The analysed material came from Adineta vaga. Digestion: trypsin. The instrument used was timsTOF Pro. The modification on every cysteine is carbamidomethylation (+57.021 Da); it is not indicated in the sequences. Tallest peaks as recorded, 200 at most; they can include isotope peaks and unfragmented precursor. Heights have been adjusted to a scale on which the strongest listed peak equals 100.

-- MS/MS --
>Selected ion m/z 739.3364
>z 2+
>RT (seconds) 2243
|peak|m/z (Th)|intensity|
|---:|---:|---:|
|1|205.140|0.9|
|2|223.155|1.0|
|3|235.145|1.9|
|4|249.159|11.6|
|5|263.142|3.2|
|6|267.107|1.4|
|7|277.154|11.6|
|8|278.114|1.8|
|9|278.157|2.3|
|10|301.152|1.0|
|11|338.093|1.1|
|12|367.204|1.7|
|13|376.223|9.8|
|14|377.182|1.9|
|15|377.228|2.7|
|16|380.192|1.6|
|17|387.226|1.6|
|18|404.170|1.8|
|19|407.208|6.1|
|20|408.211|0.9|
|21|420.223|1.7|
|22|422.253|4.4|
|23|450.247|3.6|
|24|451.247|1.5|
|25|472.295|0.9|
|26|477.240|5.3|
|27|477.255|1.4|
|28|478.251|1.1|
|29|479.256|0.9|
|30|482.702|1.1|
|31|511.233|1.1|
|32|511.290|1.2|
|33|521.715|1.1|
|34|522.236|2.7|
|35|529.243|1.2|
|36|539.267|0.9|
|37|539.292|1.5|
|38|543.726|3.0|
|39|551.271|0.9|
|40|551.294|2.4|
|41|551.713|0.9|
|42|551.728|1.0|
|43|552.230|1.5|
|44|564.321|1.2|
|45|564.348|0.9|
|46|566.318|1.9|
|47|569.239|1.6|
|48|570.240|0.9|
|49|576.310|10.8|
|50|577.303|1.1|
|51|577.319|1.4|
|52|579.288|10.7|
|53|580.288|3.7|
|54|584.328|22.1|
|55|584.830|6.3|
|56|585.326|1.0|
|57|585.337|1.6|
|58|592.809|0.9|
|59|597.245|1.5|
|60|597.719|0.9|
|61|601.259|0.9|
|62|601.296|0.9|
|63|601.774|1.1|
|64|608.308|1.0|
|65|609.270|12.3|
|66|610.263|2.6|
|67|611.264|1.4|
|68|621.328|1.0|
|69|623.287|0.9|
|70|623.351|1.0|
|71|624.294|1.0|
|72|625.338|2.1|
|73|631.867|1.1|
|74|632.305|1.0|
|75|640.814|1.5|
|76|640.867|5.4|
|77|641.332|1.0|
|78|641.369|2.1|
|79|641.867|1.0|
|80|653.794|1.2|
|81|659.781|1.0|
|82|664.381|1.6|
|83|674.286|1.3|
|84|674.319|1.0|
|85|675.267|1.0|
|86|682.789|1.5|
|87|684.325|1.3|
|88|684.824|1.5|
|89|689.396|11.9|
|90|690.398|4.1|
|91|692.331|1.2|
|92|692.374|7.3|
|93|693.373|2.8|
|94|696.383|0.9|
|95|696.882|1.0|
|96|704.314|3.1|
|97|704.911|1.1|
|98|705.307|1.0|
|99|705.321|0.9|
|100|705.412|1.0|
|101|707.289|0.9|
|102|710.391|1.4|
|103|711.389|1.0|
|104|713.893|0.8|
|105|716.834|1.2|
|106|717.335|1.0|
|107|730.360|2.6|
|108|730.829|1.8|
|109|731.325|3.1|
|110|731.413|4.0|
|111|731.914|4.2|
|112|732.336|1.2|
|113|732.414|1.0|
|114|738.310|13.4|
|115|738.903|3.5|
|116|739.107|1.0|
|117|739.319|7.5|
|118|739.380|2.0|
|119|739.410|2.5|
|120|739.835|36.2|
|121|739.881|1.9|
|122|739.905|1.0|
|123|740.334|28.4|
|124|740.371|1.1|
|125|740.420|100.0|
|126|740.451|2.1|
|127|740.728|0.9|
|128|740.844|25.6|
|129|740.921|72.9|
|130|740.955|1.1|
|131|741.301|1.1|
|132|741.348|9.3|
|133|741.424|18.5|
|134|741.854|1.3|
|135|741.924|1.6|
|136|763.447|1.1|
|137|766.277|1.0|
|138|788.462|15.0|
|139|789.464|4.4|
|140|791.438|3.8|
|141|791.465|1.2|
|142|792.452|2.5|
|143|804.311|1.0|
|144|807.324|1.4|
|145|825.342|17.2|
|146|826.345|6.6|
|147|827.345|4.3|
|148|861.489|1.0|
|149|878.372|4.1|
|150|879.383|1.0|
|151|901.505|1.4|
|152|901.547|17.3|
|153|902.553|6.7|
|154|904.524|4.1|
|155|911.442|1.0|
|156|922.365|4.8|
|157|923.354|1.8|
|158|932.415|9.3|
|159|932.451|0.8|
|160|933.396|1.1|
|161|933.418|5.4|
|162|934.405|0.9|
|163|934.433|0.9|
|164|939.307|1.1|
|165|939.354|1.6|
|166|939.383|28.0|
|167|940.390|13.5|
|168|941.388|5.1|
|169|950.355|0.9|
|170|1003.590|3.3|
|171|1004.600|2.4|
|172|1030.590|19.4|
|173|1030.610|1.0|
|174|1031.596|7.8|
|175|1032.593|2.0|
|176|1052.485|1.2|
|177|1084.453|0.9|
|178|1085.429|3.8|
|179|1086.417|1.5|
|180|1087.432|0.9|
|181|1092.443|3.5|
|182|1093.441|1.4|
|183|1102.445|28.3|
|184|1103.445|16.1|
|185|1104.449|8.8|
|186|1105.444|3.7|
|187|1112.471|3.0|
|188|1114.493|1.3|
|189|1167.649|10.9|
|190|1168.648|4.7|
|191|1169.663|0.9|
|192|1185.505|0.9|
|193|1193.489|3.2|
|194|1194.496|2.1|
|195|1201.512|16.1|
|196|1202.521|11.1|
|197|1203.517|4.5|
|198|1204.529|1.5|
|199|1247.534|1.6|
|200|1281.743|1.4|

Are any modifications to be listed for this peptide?
No, none.

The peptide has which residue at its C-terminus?
R, that is, arginine.

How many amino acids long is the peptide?
Its length is 12 residues.

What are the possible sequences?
{"LYVYNSESDMTR": "99%"}

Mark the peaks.
1102.445 [y9], 939.383 [y8], 825.342 [y7], 1201.512 [y10], 1103.445 [y9 M+1], 940.390 [y8 M+1], 609.270 [y5], 277.154 [b2], 249.159 [a2], 1202.521 [y10 M+1], 376.223 [b3], 1104.449 [y9 M+2], 826.345 [y7 M+1], 407.208 [y3], 941.388 [y8 M+2], 922.365 [y8-NH3], 1203.517 [y10 M+2], 827.345 [y7 M+2], 1085.429 [y9-NH3], 1105.444 [y9 M+3], 731.325 [p-NH3²⁺ M+1], 377.228 [b3 M+1], 522.236 [y4], 278.157 [b2 M+1], 377.182 [internal VYN], 404.170 [y7-H2O²⁺], 730.829 [p-NH3²⁺], 682.789 [y11²⁺], 1204.529 [y10 M+3], 539.292 [b4], 807.324 [y7-H2O], 674.286 [y11-NH3²⁺], 511.290 [a4], 551.728 [y9²⁺], 408.211 [y3 M+1], 601.259 [y10²⁺], 1084.453 [y9-H2O]

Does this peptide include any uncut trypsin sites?
None were missed.

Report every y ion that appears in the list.
y3, y4, y5, y7, y8, y9, y10 and y11.